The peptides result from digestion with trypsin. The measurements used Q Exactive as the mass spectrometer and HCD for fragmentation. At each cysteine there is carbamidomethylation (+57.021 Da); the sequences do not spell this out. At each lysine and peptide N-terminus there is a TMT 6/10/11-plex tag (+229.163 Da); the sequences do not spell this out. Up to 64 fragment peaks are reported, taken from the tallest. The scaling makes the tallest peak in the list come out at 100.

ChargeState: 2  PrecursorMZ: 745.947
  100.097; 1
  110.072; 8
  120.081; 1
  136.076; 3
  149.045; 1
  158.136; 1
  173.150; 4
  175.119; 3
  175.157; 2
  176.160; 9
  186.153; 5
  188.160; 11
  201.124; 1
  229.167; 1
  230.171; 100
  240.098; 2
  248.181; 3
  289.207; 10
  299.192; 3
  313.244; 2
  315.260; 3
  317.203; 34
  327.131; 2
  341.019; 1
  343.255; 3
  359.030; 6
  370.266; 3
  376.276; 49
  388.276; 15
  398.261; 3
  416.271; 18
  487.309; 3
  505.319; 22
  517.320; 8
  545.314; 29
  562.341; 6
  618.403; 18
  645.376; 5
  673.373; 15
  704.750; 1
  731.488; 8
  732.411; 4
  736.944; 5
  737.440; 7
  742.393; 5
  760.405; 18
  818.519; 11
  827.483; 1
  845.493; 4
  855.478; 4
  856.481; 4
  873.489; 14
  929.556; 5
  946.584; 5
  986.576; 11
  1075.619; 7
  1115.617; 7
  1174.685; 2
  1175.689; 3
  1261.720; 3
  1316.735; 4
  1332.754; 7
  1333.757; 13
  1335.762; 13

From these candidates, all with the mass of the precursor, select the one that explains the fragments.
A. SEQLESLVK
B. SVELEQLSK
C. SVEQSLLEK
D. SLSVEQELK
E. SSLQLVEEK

C, that is, SVEQSLLEK.

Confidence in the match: secure
Peak identities: 376.276 y1 | 505.319 y2 | 618.403 y3 | 731.488 y4 | 818.519 y5 | 946.584 y6 | 1075.619 y7 | 1174.685 y8 | 317.203 b1 | 416.271 b2 | 545.314 b3 | 673.373 b4 | 760.405 b5 | 873.489 b6 | 986.576 b7 | 1115.617 b8 | 487.309 y2-H2O | 929.556 y6-NH3 | 398.261 b2-H2O | 742.393 b5-H2O | 855.478 b6-H2O | 289.207 a1 | 388.276 a2 | 517.320 a3 | 645.376 a4 | 732.411 a5 | 845.493 a6 | 736.944 p-H2O²⁺ | 737.440 p-NH3²⁺ | 201.124 int(SL) | 230.171 cleaved tag | 856.481 b6-H2O isotope | 1175.689 y8 isotope